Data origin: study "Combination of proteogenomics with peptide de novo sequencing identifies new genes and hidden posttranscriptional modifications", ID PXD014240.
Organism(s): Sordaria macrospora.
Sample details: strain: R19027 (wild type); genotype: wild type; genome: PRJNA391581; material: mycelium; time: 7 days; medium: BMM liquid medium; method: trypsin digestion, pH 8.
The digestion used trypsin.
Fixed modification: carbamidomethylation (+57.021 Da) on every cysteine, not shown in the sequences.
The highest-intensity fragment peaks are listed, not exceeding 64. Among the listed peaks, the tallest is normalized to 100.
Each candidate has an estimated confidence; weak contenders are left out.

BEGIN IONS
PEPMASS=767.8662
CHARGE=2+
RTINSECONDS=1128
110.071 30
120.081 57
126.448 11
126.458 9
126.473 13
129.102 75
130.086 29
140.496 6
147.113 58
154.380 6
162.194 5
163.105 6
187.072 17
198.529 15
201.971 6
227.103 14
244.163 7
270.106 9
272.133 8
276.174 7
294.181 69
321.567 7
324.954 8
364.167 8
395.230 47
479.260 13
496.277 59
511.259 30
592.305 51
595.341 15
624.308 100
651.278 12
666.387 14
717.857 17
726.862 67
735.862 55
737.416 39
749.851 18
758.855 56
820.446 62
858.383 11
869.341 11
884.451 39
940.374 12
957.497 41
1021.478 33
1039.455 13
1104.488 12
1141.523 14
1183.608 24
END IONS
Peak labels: {"110.071": "immonium H", "120.081": "immonium F", "129.102": "y1-H2O", "130.086": "y1-NH3", "147.113": "y1", "187.072": "b2", "227.103": "internal-PE", "270.106": "b3-H2O", "294.181": "y2", "395.230": "y3", "479.260": "y9-CH4SO 2+", "496.277": "y4", "511.259": "y9 2+", "592.305": "y11-CH4SO 2+", "595.341": "y5", "624.308": "y11 2+", "651.278": "b6", "666.387": "y6", "735.862": "precursor-CH4SO 2+", "737.416": "y7", "758.855": "precursor-H2O 2+", "869.341": "b8", "884.451": "y8", "940.374": "b9", "1039.455": "b10", "1183.608": "y11-CH4SO"}
Best hit: EGTPEHM(+15.99)AAVTTFK
ID confidence: very high, 99%
PTMs: oxidation on M7; Precursor error: +2.9 ppm; Matched intensity: 70%; Source protein: Hemerythrin-like domain-containing protein (SMACR_01557, A0A8S8ZWT3); Position in protein: 207-220; Protein's organism: Sordaria macrospora; Measured neutral mass: 1533.718 Da; Residues whose order the peaks leave open: E1-G2, P4-E5